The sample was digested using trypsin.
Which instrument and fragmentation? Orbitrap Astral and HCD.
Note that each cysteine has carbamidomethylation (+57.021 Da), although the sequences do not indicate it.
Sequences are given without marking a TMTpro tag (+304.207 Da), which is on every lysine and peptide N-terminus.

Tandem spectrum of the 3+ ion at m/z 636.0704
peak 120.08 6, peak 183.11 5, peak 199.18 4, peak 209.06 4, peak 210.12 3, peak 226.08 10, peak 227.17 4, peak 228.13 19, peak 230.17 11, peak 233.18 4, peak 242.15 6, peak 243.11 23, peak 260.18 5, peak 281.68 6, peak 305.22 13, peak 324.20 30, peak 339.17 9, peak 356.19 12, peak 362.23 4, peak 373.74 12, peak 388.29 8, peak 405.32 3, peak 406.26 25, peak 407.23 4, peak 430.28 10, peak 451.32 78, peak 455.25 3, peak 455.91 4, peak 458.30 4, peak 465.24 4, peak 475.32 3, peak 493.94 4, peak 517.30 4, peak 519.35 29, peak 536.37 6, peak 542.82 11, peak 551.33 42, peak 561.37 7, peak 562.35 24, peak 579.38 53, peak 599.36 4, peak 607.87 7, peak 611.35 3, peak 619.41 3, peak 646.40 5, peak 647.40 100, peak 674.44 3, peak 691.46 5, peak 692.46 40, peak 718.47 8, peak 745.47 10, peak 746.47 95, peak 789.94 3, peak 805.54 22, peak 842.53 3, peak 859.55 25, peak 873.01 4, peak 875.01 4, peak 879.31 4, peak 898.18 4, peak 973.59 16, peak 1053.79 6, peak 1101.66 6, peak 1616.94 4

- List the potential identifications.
  - TIQVLNQLIQK (0.99)

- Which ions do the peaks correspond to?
    199.18 int. LI-CO
  227.17 int. LI
  228.13 int. QV
  242.15 int. IQ
  243.11 int. NQ
  281.68 y2-NH3 2+
  305.22 whole tag
  356.19 int. LNQ
  406.26 b1
  451.32 y1
  519.35 b2
  562.35 y2-NH3
  579.38 y2
  619.41 a3
  647.40 b3
  692.46 y3
  718.47 a4
  746.47 b4
  805.54 y4
  842.53 b5-NH3
  859.55 b5
  973.59 b6
  1101.66 b7

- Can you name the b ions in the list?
  b1, b2, b3, b4, b5, b6 and b7.

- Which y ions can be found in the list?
  y1, y2, y3 and y4.

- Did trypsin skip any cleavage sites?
  There are none.

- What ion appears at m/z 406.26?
  m/z 406.26: b1, the first residue (T), charge 1+.